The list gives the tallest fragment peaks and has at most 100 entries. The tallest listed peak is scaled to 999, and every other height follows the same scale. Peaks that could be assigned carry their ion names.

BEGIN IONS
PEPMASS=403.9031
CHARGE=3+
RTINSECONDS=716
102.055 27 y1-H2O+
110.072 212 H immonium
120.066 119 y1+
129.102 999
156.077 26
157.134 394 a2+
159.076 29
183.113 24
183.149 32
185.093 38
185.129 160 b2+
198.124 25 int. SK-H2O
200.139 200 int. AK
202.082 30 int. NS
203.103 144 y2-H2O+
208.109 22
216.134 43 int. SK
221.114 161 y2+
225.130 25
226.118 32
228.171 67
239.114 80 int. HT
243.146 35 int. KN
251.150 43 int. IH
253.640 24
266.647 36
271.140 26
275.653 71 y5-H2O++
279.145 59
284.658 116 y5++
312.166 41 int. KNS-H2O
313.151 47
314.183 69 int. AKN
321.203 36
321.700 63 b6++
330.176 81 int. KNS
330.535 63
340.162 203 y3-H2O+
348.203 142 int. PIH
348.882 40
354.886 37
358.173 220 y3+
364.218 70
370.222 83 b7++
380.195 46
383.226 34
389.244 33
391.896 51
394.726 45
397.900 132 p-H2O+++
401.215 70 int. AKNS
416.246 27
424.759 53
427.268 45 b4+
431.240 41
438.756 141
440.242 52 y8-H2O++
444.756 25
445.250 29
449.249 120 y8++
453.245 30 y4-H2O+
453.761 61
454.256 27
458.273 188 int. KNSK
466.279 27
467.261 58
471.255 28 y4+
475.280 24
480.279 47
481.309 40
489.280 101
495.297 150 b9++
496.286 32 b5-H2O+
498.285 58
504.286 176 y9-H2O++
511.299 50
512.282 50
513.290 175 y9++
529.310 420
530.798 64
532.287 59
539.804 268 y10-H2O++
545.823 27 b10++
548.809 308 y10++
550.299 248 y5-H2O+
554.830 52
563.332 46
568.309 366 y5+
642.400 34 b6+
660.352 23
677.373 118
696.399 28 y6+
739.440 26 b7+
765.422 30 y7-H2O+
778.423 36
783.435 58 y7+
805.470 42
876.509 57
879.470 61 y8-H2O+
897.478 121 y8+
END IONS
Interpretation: LAKNSKPIHTT (confidence 0.99)
Modifications: none; Molecular formula: C53H92N16O16; Error: -0.2 ppm; Bonds covered: 10 of 10; Measured neutral mass: 1208.687 Da; Residues whose order the peaks leave open: none

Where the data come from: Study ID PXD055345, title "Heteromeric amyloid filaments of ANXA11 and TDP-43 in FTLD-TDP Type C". The specimen is from Homo sapiens. Sample details: material: prefrontal cortex, sarkosyl-insoluble filament extract; clinical group: FTLD-TDP type C; extract: sarkosyl-insoluble, chymotrypsin digest; fraction: 5. The digest was prepared with chymotrypsin. Mass spectrometer: Q Exactive Plus. Fragmentation method: HCD.